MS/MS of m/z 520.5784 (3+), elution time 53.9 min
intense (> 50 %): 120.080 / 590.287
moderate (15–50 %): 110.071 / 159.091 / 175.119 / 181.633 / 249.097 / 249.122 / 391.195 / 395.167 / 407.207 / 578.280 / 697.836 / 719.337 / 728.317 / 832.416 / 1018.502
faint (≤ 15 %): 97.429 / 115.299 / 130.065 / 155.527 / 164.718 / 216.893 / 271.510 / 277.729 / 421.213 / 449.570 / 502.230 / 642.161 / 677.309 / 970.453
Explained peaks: {"F immonium": 120.080, "y(5)": 590.287, "y(6)": 719.337, "y(3)": 391.195, "y(8)": 1018.502, "W immonium": 159.091, "y(1)": 175.119, "y(7)": 832.416, "a(2)": 249.122, "y(9)++": 578.280, "b(5)": 728.317, "y(11)-H2O++": 697.836, "internal-EQH": 395.167, "H immonium": 110.071, "b(7)": 970.453, "y(4)-NH3": 502.230}
Candidate: FEQHWLEAQTDR
Confidence: very strong
Formula: C69H98N20O22
Error: -2.0 ppm
Intensity explained: 70%
Bond coverage: 7 of 11
Peptide ends: one end was not made by the enzyme

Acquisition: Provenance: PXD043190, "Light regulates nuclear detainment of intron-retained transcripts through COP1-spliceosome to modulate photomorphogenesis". Sample source (organism): Arabidopsis thaliana. Experimental condition: genotype: DCS2 overexpression (YFP tag); treatment: immunoprecipitation bait DCS2 (YFP tag). Protein cleavage by trypsin. Peptides were fragmented with HCD and the spectra were recorded on Orbitrap Fusion.